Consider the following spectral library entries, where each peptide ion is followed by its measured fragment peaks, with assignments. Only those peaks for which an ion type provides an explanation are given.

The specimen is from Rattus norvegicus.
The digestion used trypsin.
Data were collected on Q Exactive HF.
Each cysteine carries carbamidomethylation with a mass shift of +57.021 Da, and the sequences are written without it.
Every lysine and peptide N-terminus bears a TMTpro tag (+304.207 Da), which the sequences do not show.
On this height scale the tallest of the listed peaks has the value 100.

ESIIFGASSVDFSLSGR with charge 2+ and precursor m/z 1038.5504
120.08, 2 (imm. F)
175.12, 4 (y1)
305.21, 3 (whole tag)
406.26, 2 (a1)
434.26, 11 (b1)
521.29, 11 (b2)
606.38, 6 (a3)
616.36, 3 (b3-H2O)
634.37, 16 (b3)
666.36, 34 (y6)
719.46, 2 (a4)
747.46, 17 (b4)
781.38, 3 (y7)
894.53, 8 (b5)
951.55, 5 (b6)
967.48, 3 (y9)
1022.59, 6 (b7)
1054.52, 5 (y10)
1125.56, 3 (y11)
1178.64, 2 (b9-H2O)
1182.58, 16 (y12)
1329.65, 21 (y13)
1410.74, 6 (b11)
1442.73, 15 (y14)
1555.81, 5 (y15)
1642.85, 13 (y16)
2076.09, 100 (parent)
Match probability: 99%

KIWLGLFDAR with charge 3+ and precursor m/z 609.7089
120.08, 15 (imm. F)
159.09, 42 (imm. W)
175.12, 17 (y1)
246.16, 100 (y2)
305.21, 14 (whole tag)
678.36, 12 (y6)
977.52, 17 (y8)
1036.68, 13 (b3)
1090.60, 16 (y9)
1206.79, 20 (b5)
1581.97, 24 (b8)
1827.11, 42 (parent)
Match probability: 99%

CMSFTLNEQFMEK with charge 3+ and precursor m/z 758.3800
120.08, 63 (imm. F)
244.09, 17 (int. NE)
305.21, 18 (whole tag)
451.32, 76 (y1)
465.25, 20 (b1)
562.35, 14 (y2-H2O)
580.36, 72 (y2)
596.29, 30 (b2)
665.31, 25 (b3-H2O)
683.32, 52 (b3)
711.40, 68 (y3)
802.39, 15 (a4)
812.38, 19 (b4-H2O)
830.39, 60 (b4)
858.47, 52 (y4)
913.42, 77 (b5-H2O)
931.43, 100 (b5)
1026.51, 26 (b6-H2O)
1044.52, 35 (b6)
1158.56, 21 (b7)
1287.60, 41 (b8)
Match probability: 99%